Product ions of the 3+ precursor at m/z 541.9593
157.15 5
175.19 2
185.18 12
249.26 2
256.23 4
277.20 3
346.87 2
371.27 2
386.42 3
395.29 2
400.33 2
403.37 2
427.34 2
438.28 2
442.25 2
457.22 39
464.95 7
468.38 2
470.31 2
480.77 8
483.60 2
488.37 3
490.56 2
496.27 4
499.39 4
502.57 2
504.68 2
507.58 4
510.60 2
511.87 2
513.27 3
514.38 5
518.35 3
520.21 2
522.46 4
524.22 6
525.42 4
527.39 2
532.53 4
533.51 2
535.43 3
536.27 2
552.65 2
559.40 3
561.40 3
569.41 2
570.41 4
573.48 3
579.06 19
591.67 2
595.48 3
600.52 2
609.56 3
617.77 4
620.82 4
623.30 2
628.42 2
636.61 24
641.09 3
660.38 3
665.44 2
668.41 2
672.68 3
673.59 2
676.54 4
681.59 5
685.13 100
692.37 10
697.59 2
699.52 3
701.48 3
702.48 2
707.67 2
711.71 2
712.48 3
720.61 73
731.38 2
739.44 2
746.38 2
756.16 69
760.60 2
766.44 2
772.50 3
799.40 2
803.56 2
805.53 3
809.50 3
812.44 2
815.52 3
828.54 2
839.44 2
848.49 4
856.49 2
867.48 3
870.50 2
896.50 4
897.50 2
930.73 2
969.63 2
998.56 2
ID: IAAPDLDRAMAGAPVR
How sure: 99%
Formula: C69H118N22O21S; Monoisotopic mass: 1622.8563 Da; Intensity explained: 61%; Residues the ladder does not order: A13-R16
Assignments: 185.18 = b2, 442.25 = y4, 457.22 = y13 3+, 464.95 = y9 2+, 499.39 = y5, 522.46 = y10 2+, 570.41 = y6, 579.06 = y11 2+, 636.61 = y12 2+, 685.13 = y13 2+, 701.48 = y7, 702.48 = y7 isotope, 720.61 = y14 2+, 756.16 = y15 2+, 772.50 = y8

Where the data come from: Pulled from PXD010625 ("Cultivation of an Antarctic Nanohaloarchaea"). The sample: run type: fraction series; organism: Candidatus Nanohaloarchaeum antarcticus with Halorubrum lacusprofundi (enrichment co-culture); material: cells (whole cell protein extract); extract: SDS-PAGE gel slice, in-gel trypsin digest; fraction: gel slice 52-95 kDa. Protease: trypsin. Data acquired on Orbitrap Fusion Lumos. Low-resolution MS/MS; allow 0.5 m/z on fragment masses.